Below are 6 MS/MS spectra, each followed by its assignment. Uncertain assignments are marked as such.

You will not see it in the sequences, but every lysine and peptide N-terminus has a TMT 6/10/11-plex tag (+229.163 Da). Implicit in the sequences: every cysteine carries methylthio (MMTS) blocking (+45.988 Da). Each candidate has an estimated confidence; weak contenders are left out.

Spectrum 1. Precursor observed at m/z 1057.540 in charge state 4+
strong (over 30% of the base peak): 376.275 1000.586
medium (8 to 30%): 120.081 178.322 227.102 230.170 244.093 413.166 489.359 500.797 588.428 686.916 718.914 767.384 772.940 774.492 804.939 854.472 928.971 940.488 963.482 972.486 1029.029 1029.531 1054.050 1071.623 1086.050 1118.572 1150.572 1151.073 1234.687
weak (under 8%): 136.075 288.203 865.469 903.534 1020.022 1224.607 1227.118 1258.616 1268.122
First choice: M[Oxidation]FIIDKVDGDVCSLNEFSITGSTYAPEGEVLK
Confidence: 0.99
Close rivals: -
Observed mass: 4226.131 Da | Stretches of unproven order: M1-D5, K6-D8, G9-D10, F17-T23, G28-E29
Ions assigned: 1000.586 (y7), 376.275 (y1), 489.359 (y2), 1071.623 (y8), 1151.073 (b16++ 13C), 804.939 (b10++), 774.492 (y5), 1029.531 (b14++ 13C), 972.486 (b13++), 854.472 (b11++), 588.428 (y3), 718.914 (b8++), 963.482 (b13-H2O++), 500.797 (y7++), 1086.050 (b15++), 1150.572 (b16++), 120.081 (immonium F), 230.170 (tag ion), 928.971 (b12++), 1029.029 (b14++), 1234.687 (y9), 413.166 (internal PEGE), 244.093 (internal NE), 227.102 (internal PE), 1258.616 (b18-H2O++), 903.534 (y6), 1020.022 (b14-H2O++), 865.469 (b5), 136.075 (immonium Y)

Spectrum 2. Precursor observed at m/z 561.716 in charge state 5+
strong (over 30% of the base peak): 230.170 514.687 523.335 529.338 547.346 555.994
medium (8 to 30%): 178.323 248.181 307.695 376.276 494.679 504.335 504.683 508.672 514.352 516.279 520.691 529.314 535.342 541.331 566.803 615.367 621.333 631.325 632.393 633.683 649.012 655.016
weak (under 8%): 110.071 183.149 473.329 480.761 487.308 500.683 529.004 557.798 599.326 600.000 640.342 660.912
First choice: IRDQM[Oxidation]AATEQDKTPLQQK
Confidence: 0.99
Close rivals: -
Observed mass: 2803.544 Da | Stretches of unproven order: I1-D3, Q4-A6, Q10-K12, P14-L15
Ions assigned: 230.170 (tag ion), 504.335 (y2), 376.276 (y1), 655.016 (b13+++), 632.393 (y3), 631.325 (b9++), 615.367 (y3-NH3), 621.333 (b12+++), 566.803 (b8++), 516.279 (b7++), 307.695 (b3++), 487.308 (y2-NH3), 557.798 (b8-H2O++), 480.761 (b6++)

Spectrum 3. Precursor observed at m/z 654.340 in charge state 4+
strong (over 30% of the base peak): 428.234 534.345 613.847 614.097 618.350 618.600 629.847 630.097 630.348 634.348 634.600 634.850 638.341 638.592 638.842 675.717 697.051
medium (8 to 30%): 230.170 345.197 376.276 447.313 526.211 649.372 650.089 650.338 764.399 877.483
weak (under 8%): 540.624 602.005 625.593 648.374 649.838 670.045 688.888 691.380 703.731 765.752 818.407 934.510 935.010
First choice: DT[Phospho]PPKREEM[Oxidation]VLDDSAK
Confidence: 0.99
Close rivals: -
Observed mass: 2613.331 Da | Stretches of unproven order: P3-V10
Ions assigned: 428.234 (b2-H3PO4), 697.051 (y14+++), 638.592 (precursor-CH4SO++++ 13C), 630.097 (precursor-H3PO4++++ 13C), 630.348 (precursor-H3PO4++++ 13C2), 638.842 (precursor-CH4SO++++ 13C2), 638.341 (precursor-CH4SO++++), 629.847 (precursor-H3PO4++++), 534.345 (y3), 649.372 (y4), 526.211 (b2), 764.399 (y5), 376.276 (y1), 447.313 (y2), 230.170 (tag ion), 345.197 (b1), 650.089 (precursor-NH3++++), 877.483 (y6), 650.338 (precursor-NH3++++ 13C), 935.010 (b12-H3PO4++ 13C), 649.838 (precursor-H2O++++), 934.510 (b12-H3PO4++)

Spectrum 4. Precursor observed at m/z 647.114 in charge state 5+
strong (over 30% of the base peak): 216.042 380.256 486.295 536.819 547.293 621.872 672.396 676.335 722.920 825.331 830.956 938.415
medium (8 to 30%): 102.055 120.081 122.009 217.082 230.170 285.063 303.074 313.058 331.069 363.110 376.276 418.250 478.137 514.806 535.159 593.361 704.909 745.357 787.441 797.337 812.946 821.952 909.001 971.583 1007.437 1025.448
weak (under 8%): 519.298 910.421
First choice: STEECLSY[Phospho]FGVSETTGLTPDQVKR
Confidence: 0.75
Close rivals: STEECLS[Phospho]YFGVSETTGLTPDQVKR, 0.10; STEECLSYFGVS[Phospho]ETTGLTPDQVKR, 0.10
The doubt is over which residue is modified.
Observed mass: 3230.534 Da
Ions assigned for the first candidate: 621.872 (y9++), 676.335 (b4), 825.331 (b5), 672.396 (y10++), 486.295 (y6++), 536.819 (y7++), 722.920 (y11++), 830.956 (y13++), 938.415 (b6), 547.293 (b3), 380.256 (y4++), 216.042 (immonium Y(ph)), 331.069 (internal SY[Phospho]), 971.583 (y6), 593.361 (y8++), 120.081 (immonium F), 303.074 (internal SY[Phospho]-CO), 1007.437 (b7-H2O), 821.952 (y13-H2O++), 313.058 (internal SY[Phospho]-H2O), 230.170 (tag ion), 797.337 (a5), 909.001 (y15++), 535.159 (internal SY[Phospho]FG), 787.441 (y12++), 1025.448 (b7), 102.055 (immonium E), 217.082 (internal SE), 478.137 (internal SY[Phospho]F), 418.250 (b2), 519.298 (a3), 910.421 (a6)

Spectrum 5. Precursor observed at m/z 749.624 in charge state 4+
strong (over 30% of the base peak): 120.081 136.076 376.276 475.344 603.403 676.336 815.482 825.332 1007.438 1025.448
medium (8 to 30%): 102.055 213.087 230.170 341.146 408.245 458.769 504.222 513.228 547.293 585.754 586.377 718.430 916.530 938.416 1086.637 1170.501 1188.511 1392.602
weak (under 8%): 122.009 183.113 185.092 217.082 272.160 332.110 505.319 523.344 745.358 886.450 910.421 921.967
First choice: STEECLSYFGVSETTGLTPDQVK
Confidence: 0.99
Close rivals: -
Observed mass: 2994.467 Da | Stretches of unproven order: S1-E3, F9-G10, V11-T15, G16-L17
Ions assigned: 815.482 (y5), 376.276 (y1), 1007.438 (b7-H2O), 136.076 (immonium Y), 825.332 (b5), 676.336 (b4), 1025.448 (b7), 120.081 (immonium F), 603.403 (y3), 475.344 (y2), 408.245 (y5++), 718.430 (y4), 230.170 (tag ion), 938.416 (b6), 916.530 (y6), 1188.511 (b8), 1170.501 (b8-H2O), 213.087 (internal PD), 341.146 (internal PDQ), 586.377 (y3-NH3), 1086.637 (y8), 1392.602 (b10), 547.293 (b3), 102.055 (immonium E), 458.769 (y6++), 185.092 (internal PD-CO), 217.082 (internal SE), 272.160 (internal TGL), 910.421 (a6)

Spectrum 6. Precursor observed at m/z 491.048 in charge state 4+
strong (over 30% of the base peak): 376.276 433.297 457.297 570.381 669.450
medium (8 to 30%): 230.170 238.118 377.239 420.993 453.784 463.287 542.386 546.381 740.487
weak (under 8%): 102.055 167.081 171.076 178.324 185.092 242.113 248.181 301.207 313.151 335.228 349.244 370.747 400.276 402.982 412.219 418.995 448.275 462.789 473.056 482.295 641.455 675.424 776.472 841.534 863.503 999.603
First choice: AVGIVATTGVSTEIGK
Confidence: 0.99
Close rivals: -
Observed mass: 1960.163 Da | Stretches of unproven order: T8-G9
Ions assigned: 570.381 (b4), 433.297 (y2), 669.450 (b5), 457.297 (b3), 376.276 (y1), 740.487 (b6), 546.381 (y3), 542.386 (a4), 230.170 (tag ion), 400.276 (b2), 863.503 (y6), 301.207 (b1), 641.455 (a5), 675.424 (y4), 841.534 (b7), 776.472 (y5), 999.603 (b9), 102.055 (immonium E)

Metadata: Organism: Mus musculus. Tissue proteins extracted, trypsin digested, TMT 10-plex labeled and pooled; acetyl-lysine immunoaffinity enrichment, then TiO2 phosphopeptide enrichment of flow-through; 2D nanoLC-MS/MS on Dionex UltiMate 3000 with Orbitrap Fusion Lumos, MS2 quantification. Experimental condition: strain: C57BL/6J; material: quadriceps muscle; extract: TiO2 phosphopeptide enrichment (acetyl-lysine flow-through); sex: male; mixed groups: young, aged, aged + Corylin, pooled reference. Proteins were cut into peptides with trypsin. Spectra from Orbitrap Fusion Lumos.